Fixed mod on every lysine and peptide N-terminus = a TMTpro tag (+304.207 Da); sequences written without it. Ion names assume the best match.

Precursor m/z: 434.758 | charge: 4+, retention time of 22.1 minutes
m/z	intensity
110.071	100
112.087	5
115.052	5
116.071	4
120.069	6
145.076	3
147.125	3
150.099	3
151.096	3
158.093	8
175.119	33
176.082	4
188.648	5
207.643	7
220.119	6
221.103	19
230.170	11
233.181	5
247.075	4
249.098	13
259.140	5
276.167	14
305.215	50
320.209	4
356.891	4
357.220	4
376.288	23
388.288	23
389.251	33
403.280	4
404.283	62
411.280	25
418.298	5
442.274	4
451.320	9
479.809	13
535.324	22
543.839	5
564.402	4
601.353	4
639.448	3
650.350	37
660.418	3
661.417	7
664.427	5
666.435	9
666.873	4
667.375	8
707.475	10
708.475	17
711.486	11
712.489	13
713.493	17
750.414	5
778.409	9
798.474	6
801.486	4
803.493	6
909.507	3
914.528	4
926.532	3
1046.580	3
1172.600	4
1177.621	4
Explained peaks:
Imm-H 110.07
Imm-R-NH3 112.09
y(1)-NH3 158.09
y(1) 175.12
MD internal 247.08
y(2)-NH3 259.14
y(2) 276.17
whole tag 305.22
y(5) 3+ 320.21
a(1) 376.29
y(3) 389.25
b(1) 404.28
y(4) 2+ 411.28
y(5) 2+ 479.81
b(2) 535.32
y(6) 2+ 543.84
y(7) 2+ 601.35
b(3) 650.35
y(8) 2+ 666.87
a(4) 750.41
b(4) 778.41
Candidates:
  VMDQHKLTR, 99%
Calculated mass: 1735.0060 Da
Source protein: Ezrin (EZR, P15311)
Residues whose order the peaks leave open: none

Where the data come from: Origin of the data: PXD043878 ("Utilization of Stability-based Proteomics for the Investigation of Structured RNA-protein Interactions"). The biological material was derived from Homo sapiens. Sample conditions: strain: LNCaP; material: nuclear lysate. The protease here was trypsin. For these measurements the instrument was Orbitrap Exploris 480 and fragmentation was done by HCD.